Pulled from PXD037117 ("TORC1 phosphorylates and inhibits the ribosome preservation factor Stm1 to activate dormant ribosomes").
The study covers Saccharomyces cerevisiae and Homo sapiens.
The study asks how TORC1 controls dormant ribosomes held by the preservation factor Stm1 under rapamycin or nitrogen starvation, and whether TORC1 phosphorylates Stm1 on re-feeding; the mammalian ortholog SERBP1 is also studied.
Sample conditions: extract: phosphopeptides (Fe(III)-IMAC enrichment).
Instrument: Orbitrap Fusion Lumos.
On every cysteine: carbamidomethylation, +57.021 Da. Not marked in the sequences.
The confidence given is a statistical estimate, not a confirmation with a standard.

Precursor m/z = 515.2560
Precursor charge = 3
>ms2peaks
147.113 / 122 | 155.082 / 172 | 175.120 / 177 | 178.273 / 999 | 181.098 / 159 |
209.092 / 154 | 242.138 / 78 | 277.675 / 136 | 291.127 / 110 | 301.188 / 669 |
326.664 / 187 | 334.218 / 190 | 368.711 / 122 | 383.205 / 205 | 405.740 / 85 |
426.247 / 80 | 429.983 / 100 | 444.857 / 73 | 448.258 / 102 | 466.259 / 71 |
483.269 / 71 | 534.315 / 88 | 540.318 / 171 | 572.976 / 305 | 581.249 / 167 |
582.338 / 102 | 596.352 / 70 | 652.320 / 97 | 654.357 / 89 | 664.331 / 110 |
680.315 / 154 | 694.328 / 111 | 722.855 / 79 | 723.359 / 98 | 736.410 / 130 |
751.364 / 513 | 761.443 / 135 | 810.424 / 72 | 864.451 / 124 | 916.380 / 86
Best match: RKT[Phospho]DVISDTFPGK
Probability: 0.99
Competing matches: nothing close
Formula: C64H107N18O24P
Monoisotopic mass: 1542.7443 Da
Intensity explained: 37%
Bond coverage: 8 of 12
Fragment matches: 301.188 y3, 751.364 y7, 581.249 b4, 680.315 b5, 864.451 y8, 147.113 y1, 694.328 y12++, 291.127 b4++, 664.331 y6, 448.258 y4, 582.338 b5-H3PO4, 652.320 a5, 242.138 b4-H3PO4++, 483.269 b4-H3PO4